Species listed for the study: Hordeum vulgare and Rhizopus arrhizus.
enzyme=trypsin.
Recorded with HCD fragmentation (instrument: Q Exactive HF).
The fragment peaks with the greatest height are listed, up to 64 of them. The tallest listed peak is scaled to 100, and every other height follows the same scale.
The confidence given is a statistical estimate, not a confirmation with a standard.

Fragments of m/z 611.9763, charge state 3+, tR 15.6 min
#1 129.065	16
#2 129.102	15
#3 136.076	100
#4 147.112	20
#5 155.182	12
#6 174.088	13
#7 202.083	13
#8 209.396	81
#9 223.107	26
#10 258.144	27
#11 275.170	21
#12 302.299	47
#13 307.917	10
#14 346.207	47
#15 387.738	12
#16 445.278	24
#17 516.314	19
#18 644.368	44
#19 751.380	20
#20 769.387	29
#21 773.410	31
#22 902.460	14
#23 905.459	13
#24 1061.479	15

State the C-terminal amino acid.
Lysine (K).

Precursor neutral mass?
Subtract 1.00728 from the m/z and multiply the result by 3: 1832.907 Da.

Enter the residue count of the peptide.
17 amino acid residues.

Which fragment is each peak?
y1+ +K (147.112), y2+ +Q (275.170), y3+ +A (346.207), y4+ +V (445.278), y5+ +A (516.314), y7+ +GA (644.368), y8+ +E (773.410), y9+ +E (902.460), b2+ +NS (202.083), b7+ (769.387), y1-H2O+ (129.102), y2-NH3+ (258.144), b7-H2O+ (751.380), a2+ (174.088), internal-GA (129.065), imm. Y (136.076)

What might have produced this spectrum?
NSQRPVSYEEGAAVAQK (very high, 99%)

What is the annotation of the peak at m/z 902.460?
The peak at m/z 902.460 is the ion y9+, which here means the last 9 residues (EEGAAVAQK), charge 1+.

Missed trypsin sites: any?
Count: 0.